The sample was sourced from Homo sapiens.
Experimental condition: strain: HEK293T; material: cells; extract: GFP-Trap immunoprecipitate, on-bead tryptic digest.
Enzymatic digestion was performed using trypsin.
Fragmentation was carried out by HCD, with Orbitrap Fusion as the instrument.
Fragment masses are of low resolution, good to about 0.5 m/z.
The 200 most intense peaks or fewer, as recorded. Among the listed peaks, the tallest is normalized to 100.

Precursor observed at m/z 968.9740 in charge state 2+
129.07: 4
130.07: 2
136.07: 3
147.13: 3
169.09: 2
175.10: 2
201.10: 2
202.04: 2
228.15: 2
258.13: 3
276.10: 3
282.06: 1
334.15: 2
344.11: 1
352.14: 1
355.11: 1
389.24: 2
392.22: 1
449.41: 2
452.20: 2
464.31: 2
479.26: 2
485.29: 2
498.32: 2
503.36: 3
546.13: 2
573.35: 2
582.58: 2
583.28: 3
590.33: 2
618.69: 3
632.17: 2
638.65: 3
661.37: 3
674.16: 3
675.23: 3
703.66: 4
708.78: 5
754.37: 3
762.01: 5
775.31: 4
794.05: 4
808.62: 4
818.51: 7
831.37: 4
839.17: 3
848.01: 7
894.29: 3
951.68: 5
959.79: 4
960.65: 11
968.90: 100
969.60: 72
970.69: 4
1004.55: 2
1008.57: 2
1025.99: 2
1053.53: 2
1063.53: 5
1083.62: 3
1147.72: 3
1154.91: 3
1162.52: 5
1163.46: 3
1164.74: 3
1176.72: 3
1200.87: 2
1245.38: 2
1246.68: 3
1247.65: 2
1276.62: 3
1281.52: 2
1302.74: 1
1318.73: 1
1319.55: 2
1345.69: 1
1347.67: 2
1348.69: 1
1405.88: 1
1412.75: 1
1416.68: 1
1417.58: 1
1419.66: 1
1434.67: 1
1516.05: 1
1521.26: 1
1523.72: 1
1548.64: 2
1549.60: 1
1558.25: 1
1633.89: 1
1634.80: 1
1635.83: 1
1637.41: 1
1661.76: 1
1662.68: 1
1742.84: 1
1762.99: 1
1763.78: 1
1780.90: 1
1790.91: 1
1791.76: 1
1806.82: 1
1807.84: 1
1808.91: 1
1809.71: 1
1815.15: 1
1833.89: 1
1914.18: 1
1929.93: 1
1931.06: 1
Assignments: y(1) 147.13, y(2) 276.10, y(3) 389.24, y(4) 503.36, y(5) 590.33, y(6) 661.37, y(7) 775.31, y(12) 1405.88, y(12) 2+ 703.66, y(14) 1635.83, y(14) 2+ 818.51, b(8) 1063.53, b(9) 1162.52, b(10) 1276.62, b(11) 1347.67, b(12) 1434.67, b(13) 1548.64, b(14) 1661.76, b(14) 2+ 831.37, b(15) 1790.91, y(1)-H2O 129.07, y(2)-H2O 258.13, y(4)-H2O 485.29, b(12)-H2O 1416.68, a(15) 1762.99, parent-H2O 2+ 959.79, b(9) M+1 1163.46, b(11) M+1 1348.69, b(13) M+1 1549.60, b(14) M+1 1662.68, b(15) M+1 1791.76
Top candidate: WDTERVFEVNASNLEK [99%]
Monoisotopic mass: 1935.9327 Da; Mass error: +0.4 ppm; Residues the ladder does not order: W1-D2, T3-E4, R5-E8